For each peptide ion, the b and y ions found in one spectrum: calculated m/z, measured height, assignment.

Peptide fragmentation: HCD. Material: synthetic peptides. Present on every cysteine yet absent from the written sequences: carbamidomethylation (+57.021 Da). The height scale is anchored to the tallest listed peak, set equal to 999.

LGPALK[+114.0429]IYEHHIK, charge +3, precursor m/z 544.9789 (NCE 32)
147.113;233 y1, 171.113;222 b2, 260.197;133 y2, 268.166;67 b3, 339.203;55 b4, 397.256;167 y3, 413.714;78 y6^2+, 470.256;67 y7^2+, 534.315;255 y4, 591.325;255 y8^2+,
647.867;488 y9^2+, 663.357;255 y5, 683.385;411 y10^2+, 687.370;122 b11^2+, 694.425;111 b6, 731.912;644 y11^2+, 760.423;999 y12^2+, 826.421;477 y6, 939.505;577 y7, 1181.643;211 y8

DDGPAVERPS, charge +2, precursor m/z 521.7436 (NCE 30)
203.103;180 y2, 231.061;230 b2, 288.083;90 b3, 359.204;200 y3, 378.206;919 y7^2+, 385.135;50 b4, 406.717;330 y8^2+, 456.173;90 b5, 469.222;60 b9^2+, 488.246;999 y4,
555.241;50 b6, 587.315;759 y5, 658.352;549 y6, 755.405;260 y7, 812.426;240 y8, 840.385;60 b8, 937.437;40 b9

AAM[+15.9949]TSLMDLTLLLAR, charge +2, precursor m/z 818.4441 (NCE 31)
143.081;40 b2, 175.119;80 y1, 246.156;130 y2, 290.117;210 b3, 359.240;170 y3, 391.165;100 b4, 472.324;160 y4, 478.197;50 b5, 585.408;160 y5, 591.281;40 b6,
686.456;230 y6, 722.321;40 b7, 747.407;30 y13^2+, 799.540;260 y7, 914.567;619 y8, 1045.607;999 y9, 1158.692;569 y10, 1245.724;430 y11, 1346.771;390 y12

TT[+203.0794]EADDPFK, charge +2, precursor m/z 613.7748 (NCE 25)
147.113;40 y1, 294.181;20 y2, 391.234;999 y3, 506.261;290 y4, 621.288;130 y5, 692.325;310 y6, 821.368;779 y7

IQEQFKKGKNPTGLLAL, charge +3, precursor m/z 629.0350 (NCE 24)
132.102;370 y1, 203.139;490 y2, 242.150;130 b2, 316.223;30 y3, 371.193;30 b3, 499.251;20 b4, 601.338;20 b10^2+, 646.320;20 b5, 700.388;40 b12^2+, 728.899;40 b13^2+,
774.414;10 b6, 785.441;460 b14^2+, 822.478;130 y15^2+, 841.983;999 b15^2+, 877.502;789 b16^2+, 886.507;60 y16^2+

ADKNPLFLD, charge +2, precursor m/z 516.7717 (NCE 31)
134.045;140 y1, 187.071;110 b2, 247.129;899 y2, 315.166;90 b3, 320.177;110 b6^2+, 393.711;130 b7^2+, 394.197;130 y3, 429.209;190 b4, 526.262;100 b5, 604.334;80 y5,
639.346;500 b6, 786.414;999 b7, 846.472;110 y7, 899.499;70 b8, 961.499;50 y8

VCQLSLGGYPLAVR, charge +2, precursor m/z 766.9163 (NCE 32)
175.119;130 y1, 260.106;370 b2, 274.187;50 y2, 345.224;50 y3, 388.165;320 b3, 501.249;60 b4, 555.361;310 y5, 588.281;20 b5, 701.365;20 b6, 718.425;80 y6,
775.446;230 y7, 832.468;999 y8, 945.552;400 y9, 1032.584;829 y10, 1145.668;340 y11, 1273.726;210 y12